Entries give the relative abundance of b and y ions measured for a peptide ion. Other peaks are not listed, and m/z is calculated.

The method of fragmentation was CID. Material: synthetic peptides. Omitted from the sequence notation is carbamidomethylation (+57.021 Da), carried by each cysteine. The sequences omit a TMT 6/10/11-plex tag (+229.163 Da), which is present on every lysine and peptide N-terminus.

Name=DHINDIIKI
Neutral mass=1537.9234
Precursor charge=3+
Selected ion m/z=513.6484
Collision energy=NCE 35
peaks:
298.1737 = 3 <b3++>
355.1952 = 12 <b4++>
412.7086 = 84 <b5++>
469.2507 = 100 <b6++>
472.8026 = 1 <y6++>
482.2561 = 9 <b2+>
489.3598 = 39 <y2+>
525.7927 = 10 <b7++>
595.3401 = 7 <b3+>
602.4438 = 46 <y3+>
715.5280 = 6 <y4+>
824.4100 = 3 <b5+>
830.5549 = 4 <y5+>
937.4941 = 2 <b6+>
944.5978 = 2 <y6+>
END

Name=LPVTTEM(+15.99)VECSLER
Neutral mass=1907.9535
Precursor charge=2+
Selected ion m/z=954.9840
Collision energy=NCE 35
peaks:
343.2543 = 62 <b1+>
539.3754 = 12 <b3+>
664.3083 = 25 <y5+>
783.8605 = 12 <y13++>
870.5134 = 12 <b6+>
892.4193 = 12 <y7+>
1566.7139 = 100 <y13+>
END

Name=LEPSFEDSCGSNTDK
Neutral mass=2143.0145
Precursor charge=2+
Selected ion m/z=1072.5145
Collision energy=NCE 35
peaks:
343.2543 = 13 <b1+>
376.2757 = 53 <y1+>
472.2969 = 67 <b2+>
491.3027 = 6 <y2+>
569.3496 = 2 <b3+>
592.3503 = 8 <y3+>
656.3817 = 7 <b4+>
706.3933 = 8 <y4+>
744.8273 = 2 <y11++>
793.4253 = 9 <y5+>
803.4501 = 9 <b5+>
836.8698 = 4 <y13++>
850.4468 = 18 <y6+>
901.3911 = 1 <y14++>
932.4927 = 20 <b6+>
1010.4774 = 11 <y7+>
1047.5197 = 100 <b7+>
1097.5094 = 96 <y8+>
1134.5516 = 6 <b8+>
1212.5364 = 20 <y9+>
1294.5823 = 5 <b9+>
1341.5790 = 9 <y10+>
1351.6038 = 4 <b10+>
1438.6357 = 3 <b11+>
1488.6475 = 7 <y11+>
1552.6787 = 4 <b12+>
1575.6794 = 3 <y12+>
1653.7264 = 3 <b13+>
1672.7322 = 56 <y13+>
1768.7533 = 37 <b14+>
1801.7748 = 8 <y14+>
END

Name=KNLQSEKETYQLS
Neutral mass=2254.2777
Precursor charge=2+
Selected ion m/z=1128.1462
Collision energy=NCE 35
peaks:
587.4281 = 5 <b1+>
611.3035 = 1 <y5+>
701.4710 = 5 <b2+>
721.3723 = 1 <y10++>
758.4767 = 9 <b7++>
777.9142 = 2 <y11++>
814.5551 = 5 <b3+>
822.9980 = 27 <b8++>
873.5219 = 16 <b9++>
942.6136 = 11 <b4+>
955.0535 = 33 <b10++>
1019.0828 = 100 <b11++>
1029.6458 = 4 <b5+>
1075.6249 = 64 <b12++>
1097.6040 = 12 <y7+>
1158.6884 = 9 <b6+>
1226.6466 = 2 <y8+>
1313.6786 = 5 <y9+>
1441.7372 = 2 <y10+>
1644.9888 = 1 <b8+>
1668.8641 = 4 <y12+>
1909.0997 = 1 <b10+>
END

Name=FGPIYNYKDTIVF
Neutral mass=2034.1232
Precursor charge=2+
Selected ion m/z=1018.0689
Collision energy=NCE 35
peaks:
377.2386 = 9 <b1+>
378.2387 = 2 <y3+>
434.2601 = 6 <b2+>
476.2893 = 6 <y6++>
644.3969 = 7 <b4+>
721.4158 = 9 <b8++>
778.9293 = 100 <b9++>
807.4603 = 20 <b5+>
829.9532 = 53 <y12++>
885.9952 = 97 <b11++>
921.5032 = 14 <b6+>
935.5294 = 100 <b12++>
951.5712 = 5 <y6+>
1084.5665 = 3 <b7+>
1114.6345 = 3 <y7+>
1228.6775 = 5 <y8+>
1391.7408 = 5 <y9+>
1601.8777 = 4 <y11+>
1657.8990 = 2 <b10+>
1658.8992 = 9 <y12+>
END